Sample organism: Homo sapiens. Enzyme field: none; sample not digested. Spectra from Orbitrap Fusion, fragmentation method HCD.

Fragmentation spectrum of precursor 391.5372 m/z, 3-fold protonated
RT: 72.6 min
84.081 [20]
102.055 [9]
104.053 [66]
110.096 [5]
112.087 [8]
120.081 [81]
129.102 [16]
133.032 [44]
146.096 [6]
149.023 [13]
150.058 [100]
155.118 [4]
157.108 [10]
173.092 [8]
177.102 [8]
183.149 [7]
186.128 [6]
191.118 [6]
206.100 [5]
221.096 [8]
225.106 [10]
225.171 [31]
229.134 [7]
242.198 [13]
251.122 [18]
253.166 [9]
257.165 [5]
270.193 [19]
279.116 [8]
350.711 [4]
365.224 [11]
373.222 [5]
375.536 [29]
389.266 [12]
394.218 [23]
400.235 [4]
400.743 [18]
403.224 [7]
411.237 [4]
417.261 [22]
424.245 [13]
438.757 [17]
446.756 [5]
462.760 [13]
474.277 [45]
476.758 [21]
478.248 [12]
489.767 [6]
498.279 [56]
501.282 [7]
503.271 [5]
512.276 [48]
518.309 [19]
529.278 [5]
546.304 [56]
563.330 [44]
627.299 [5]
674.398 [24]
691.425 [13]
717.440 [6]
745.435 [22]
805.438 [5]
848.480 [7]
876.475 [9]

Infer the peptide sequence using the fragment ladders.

Precursor (3+) at m/z 391.5372: neutral mass 1171.590 Da.

y series from the C-terminal end, starting value H2O + H+ (19.018):
y1 150.058: +131.040 = M
y2 221.096: +71.038 = A
y 627.299: +406.203 = an unread stretch
From the final y ion to the full peptide (MH+): 545.30 = an unread stretch

b ions, from the N-terminus, starting at a proton (1.007):
b2 270.193: +269.186 = a gap that could be L/I + R
b3 417.261: +147.068 = F
b4 546.304: +129.043 = E
b5 674.398: +128.094 = K
b6 805.438: +131.040 = M
Remaining mass between the last b ion and MH+ - H2O: 349.15 = a gap that could be W + Y

Between the cleavages of b 805.438 and y 221.096, by the precursor mass: 147.07 = F

Partial sequence: {269.186}FEKMFAM.

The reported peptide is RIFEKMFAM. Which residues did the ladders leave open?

The gap of 269.186 is RI, calculated 269.185.
The peptide's calculated mass is 1171.588 Da.

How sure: very strong, 99%
Marked peaks: 150.058 y1+; 221.096 y2+; 627.299 y5+; 270.193 b2+; 417.261 b3+; 546.304 b4+; 674.398 b5+; 805.438 b6+; 403.224 b6++; 476.758 b7++; 512.276 b8++; 253.166 b2-NH3+; 400.235 b3-NH3+; 529.278 b4-NH3+; 394.218 b6-H2O++; 503.271 b8-H2O++; 242.198 a2+; 389.266 a3+; 518.309 a4+; 251.122 internal MF-CO; 279.116 internal MF; 478.248 internal KMFA; 84.081 imm. K-NH3; 102.055 imm. E; 104.053 imm. M; 112.087 imm. R-NH3; 120.081 imm. F